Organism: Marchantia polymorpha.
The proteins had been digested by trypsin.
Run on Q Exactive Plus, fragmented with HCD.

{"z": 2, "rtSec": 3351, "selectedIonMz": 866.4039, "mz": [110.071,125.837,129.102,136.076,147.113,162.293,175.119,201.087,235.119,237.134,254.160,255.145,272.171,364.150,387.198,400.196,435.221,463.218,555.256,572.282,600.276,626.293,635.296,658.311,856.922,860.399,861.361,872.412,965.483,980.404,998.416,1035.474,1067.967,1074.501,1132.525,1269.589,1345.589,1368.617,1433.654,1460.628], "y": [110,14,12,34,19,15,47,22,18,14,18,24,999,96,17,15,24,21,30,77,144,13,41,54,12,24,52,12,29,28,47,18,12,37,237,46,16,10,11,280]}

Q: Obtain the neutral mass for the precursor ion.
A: 1730.793 Da, from (m/z − 1.00728) × 2.

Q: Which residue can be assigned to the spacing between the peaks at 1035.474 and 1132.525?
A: Gap: 97.051 | Match: proline (P) | Residue mass: 97.053

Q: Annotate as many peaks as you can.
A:
ion	m/z
immonium H	110.071
immonium Y	136.076
y1	175.119
b2	201.087
internal-HP	235.119
internal-VH	237.134
y2-H2O	254.160
y2-NH3	255.145
y2	272.171
b3	364.150
y3	387.198
internal-YVH	400.196
a4	435.221
b4	463.218
a5	572.282
b5	600.276
y11-H2O(2+)	626.293
y11(2+)	635.296
y6	658.311
b7	860.399
y8	872.412
y9	1035.474
y10	1132.525
y11	1269.589
b13	1460.628

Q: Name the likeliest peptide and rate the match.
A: AEYVHPYVDGVDDPR [0.99]